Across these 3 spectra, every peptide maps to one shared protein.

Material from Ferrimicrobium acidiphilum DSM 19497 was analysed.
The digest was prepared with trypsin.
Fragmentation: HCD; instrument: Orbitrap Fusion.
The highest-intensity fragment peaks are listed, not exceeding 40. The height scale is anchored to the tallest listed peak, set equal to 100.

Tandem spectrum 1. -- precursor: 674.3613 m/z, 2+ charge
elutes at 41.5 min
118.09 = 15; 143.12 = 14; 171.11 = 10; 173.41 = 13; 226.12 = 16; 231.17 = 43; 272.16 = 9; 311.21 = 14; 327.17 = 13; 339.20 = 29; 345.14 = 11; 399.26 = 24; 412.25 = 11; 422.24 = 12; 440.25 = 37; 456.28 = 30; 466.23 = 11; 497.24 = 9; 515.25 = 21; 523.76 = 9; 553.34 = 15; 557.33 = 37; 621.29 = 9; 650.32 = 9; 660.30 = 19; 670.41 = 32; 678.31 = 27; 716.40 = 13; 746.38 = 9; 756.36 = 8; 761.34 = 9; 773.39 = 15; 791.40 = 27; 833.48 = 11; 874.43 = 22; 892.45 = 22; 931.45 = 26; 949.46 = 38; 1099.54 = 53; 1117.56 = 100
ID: GLTDQYLTGPALV - 0.99
Fragment ions: 1117.56 b11; 1099.54 b11-H2O; 231.17 y2; 949.46 b9; 557.33 y6; 670.41 y7; 456.28 y5; 339.20 int. GPAL; 791.40 b7; 678.31 b6; 931.45 b9-H2O; 399.26 y4; 892.45 b8; 874.43 b8-H2O; 515.25 b5; 660.30 b6-H2O; 226.12 int. GPA; 118.09 y1; 773.39 b7-H2O; 143.12 a2; 327.17 int. TGPA; 833.48 y8; 345.14 int. TDQ; 171.11 b2; 272.16 b3; 497.24 b5-H2O; 650.32 a6

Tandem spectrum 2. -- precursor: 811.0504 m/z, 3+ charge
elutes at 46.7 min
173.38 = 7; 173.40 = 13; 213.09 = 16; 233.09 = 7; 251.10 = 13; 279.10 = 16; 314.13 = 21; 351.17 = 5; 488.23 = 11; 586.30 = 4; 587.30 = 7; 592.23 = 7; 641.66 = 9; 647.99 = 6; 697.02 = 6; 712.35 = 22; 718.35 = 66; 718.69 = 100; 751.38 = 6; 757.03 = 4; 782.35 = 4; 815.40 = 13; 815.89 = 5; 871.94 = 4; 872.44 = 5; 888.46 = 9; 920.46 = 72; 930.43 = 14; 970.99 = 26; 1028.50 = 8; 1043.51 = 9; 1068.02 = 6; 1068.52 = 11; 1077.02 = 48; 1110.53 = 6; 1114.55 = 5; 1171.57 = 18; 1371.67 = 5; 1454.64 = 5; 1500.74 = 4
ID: YDPDTPLEESLGALDDLVHM(ox)GK - 0.99
Fragment ions: 718.69 y20 3+ isotope; 920.46 y17 2+; 718.35 y20 3+; 1077.02 y20 2+; 970.99 y18 2+; 314.13 int. PDT; 1171.57 y11; 279.10 b2; 213.09 int. DP; 930.43 y8; 251.10 a2; 815.40 y7; 488.23 y4; 1068.52 y20-H2O 2+ isotope; 888.46 y17-CH4SO 2+; 1043.51 y9; 1028.50 y19 2+; 592.23 b5; 587.30 y5; 1068.02 y20-H2O 2+; 351.17 y3; 1114.55 y10; 872.44 y16 2+ isotope; 586.30 y11 2+; 1500.74 y14; 871.94 y16 2+

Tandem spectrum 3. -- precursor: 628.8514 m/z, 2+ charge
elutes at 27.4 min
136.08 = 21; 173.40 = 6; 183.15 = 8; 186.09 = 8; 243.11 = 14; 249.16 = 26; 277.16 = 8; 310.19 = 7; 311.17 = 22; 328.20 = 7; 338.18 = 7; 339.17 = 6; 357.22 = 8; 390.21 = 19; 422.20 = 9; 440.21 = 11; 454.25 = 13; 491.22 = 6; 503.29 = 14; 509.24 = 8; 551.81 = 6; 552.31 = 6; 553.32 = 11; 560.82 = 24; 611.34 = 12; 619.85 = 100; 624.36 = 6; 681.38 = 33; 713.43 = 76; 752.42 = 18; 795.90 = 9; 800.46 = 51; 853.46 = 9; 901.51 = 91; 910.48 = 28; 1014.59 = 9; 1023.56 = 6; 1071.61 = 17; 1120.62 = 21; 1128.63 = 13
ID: QGGITSPIIGASR - 0.99
Fragment ions: 619.85 prec-H2O 2+; 901.51 y9; 713.43 y7; 800.46 y8; 390.21 y4; 1071.61 y11; 503.29 y5; 243.11 b3; 1128.63 y12; 440.21 b5-NH3; 1014.59 y10; 186.09 b2; 357.22 y7 2+; 338.18 b4-H2O; 339.17 b4-NH3
Probable co-eluting peptide: YLQEETPLGTAGAVAHAR (3+, m/z 628.66): 277.16 b2; 454.25 y4; 553.32 y5; 624.36 y6; 681.38 y7; 752.42 y8; 853.46 y9; 910.48 y10; 1023.56 y11; 1120.62 y12

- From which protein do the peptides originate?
  L-glyceraldehyde 3-phosphate reductase (gpr3, A0A0D8FSN1).

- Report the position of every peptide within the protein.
  YDPDTPLEESLGALDDLVHMGK (130-151), QGGITSPIIGASR (283-295), GLTDQYLTGPALV (320-332).

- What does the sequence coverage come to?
  14%, that is 48 of 332 residues.